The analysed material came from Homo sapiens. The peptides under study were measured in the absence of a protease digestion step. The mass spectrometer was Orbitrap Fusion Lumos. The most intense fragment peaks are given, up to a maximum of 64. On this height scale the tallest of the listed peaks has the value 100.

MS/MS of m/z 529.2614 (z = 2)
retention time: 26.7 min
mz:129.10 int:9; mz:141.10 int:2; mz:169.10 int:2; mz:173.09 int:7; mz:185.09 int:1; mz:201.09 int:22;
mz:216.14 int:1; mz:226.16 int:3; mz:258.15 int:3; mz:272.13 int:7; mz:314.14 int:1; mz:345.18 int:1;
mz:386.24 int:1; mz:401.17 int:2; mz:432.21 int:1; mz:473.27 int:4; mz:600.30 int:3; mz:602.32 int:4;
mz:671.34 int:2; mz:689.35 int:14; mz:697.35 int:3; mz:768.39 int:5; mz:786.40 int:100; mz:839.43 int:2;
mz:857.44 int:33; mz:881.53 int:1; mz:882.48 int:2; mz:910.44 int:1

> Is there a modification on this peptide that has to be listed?
No, there is none to report.

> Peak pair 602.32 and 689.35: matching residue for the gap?
Peak-to-peak difference 87.03; matches serine (S), residue mass 87.03.

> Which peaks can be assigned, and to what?
258.15 → y3
386.24 → y4
473.27 → y5
602.32 → y6
689.35 → y7
345.18 → y7++
786.40 → y8
857.44 → y9
201.09 → b2
272.13 → b3
671.34 → y7-H2O
768.39 → y8-H2O
839.43 → y9-H2O
173.09 → a2
141.10 → int. AP-CO
169.10 → int. AP
185.09 → int. PS
216.14 → int. SK
226.16 → int. KP
314.14 → int. PSE
401.17 → int. PSES
432.21 → int. SESK

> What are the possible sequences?
AEAPSESKPAA
Confidence: confident, 99%

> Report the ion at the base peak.
The signal at m/z 786.40 corresponds to y8, namely the last 8 residues (PSESKPAA), charge 1+.

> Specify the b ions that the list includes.
b2 and b3.